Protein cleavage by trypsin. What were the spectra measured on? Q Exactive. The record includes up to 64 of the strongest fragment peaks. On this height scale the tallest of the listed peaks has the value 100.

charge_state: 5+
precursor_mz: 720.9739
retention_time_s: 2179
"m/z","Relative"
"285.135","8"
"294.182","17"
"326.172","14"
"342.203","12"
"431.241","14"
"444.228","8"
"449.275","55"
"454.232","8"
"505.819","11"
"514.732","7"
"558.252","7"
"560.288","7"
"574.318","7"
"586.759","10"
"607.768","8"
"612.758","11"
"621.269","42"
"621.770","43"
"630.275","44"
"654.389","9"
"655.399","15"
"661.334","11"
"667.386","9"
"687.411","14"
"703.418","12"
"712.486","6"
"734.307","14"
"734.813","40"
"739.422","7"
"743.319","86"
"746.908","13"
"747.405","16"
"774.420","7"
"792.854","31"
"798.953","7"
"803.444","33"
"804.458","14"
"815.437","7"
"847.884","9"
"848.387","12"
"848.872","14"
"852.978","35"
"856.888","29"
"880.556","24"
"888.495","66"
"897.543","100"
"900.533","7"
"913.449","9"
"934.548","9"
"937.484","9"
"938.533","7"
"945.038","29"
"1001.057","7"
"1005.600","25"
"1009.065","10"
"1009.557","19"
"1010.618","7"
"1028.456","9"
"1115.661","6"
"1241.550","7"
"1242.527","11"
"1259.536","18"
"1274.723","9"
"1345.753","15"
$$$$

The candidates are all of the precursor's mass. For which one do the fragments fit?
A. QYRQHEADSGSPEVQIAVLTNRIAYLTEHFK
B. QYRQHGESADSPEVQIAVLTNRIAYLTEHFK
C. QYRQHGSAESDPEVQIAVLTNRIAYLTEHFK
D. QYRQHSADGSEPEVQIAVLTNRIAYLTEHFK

A - QYRQHEADSGSPEVQIAVLTNRIAYLTEHFK.

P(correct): 0.99
Assignments: 285.135 [HF internal], 294.182 [y2], 326.172 [PEV internal], 431.241 [y3], 454.232 [PEVQ internal], 514.732 [b8^2], 558.252 [b9^2], 560.288 [y4], 586.759 [b10^2], 621.269 [b11-H2O^2], 621.770 [b11-NH3^2], 630.275 [b11^2], 661.334 [y5], 734.813 [b13-NH3^2], 743.319 [b13^2], 746.908 [y12^2], 747.405 [y12^2 13C], 774.420 [y6], 792.854 [b14^2], 803.444 [y13^2], 847.884 [b15-H2O^2], 848.387 [b15-H2O^2 13C], 852.978 [y14^2], 856.888 [b15^2], 888.495 [y15^2], 937.484 [y7], 945.038 [y16^2], 1009.065 [y17^2], 1028.456 [b8], 1242.527 [b11-NH3], 1259.536 [b11]